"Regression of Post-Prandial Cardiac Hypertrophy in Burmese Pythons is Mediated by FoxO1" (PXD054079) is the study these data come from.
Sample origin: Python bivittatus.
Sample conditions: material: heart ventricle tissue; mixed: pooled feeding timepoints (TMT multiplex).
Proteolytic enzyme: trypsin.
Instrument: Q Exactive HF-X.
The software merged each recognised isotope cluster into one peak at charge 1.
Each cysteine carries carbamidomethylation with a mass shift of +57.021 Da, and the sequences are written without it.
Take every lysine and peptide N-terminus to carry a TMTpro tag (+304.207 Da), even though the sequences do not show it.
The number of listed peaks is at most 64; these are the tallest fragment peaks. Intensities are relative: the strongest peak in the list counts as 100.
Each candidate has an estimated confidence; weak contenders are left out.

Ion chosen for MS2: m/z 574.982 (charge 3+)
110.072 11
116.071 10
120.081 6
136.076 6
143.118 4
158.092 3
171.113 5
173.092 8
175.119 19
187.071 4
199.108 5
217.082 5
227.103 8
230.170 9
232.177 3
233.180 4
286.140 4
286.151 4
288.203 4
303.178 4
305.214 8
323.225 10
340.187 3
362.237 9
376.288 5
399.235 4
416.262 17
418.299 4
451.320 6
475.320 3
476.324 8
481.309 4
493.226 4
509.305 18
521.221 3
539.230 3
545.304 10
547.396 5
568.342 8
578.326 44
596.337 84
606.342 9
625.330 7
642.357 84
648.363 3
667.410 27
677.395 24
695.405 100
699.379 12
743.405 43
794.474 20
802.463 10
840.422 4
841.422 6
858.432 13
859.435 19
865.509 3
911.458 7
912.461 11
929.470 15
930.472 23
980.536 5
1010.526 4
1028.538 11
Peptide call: GFSVVADTPELQR 99%
Formula: C70[13C]7H124N18[15N]2O24
Calculated mass: 1721.9273 Da
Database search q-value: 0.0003
Protein's organism: Python bivittatus
Measured neutral mass: 1721.924 Da
Annotation:
y1	175.12
y2	303.18
y3	416.26
y4	545.30
y5	642.36
y6	743.41
y7	858.43
y8	929.47
y9	1028.54
b1	362.24
b2	509.31
b3	596.34
b4	695.41
b5	794.47
b6	865.51
b7	980.54
y1-NH3	158.09
y2-NH3	286.15
y3-NH3	399.24
y5-NH3	625.33
y7-H2O	840.42
y8-H2O	911.46
y9-H2O	1010.53
b3-H2O	578.33
b4-H2O	677.40
a2	481.31
a3	568.34
a4	667.41
int VA-CO	143.12
int VA	171.11
int AD	187.07
int TP	199.11
int DT	217.08
int PE	227.10
int VAD	286.14
int PEL	340.19
immonium F	120.08
intact tag	305.21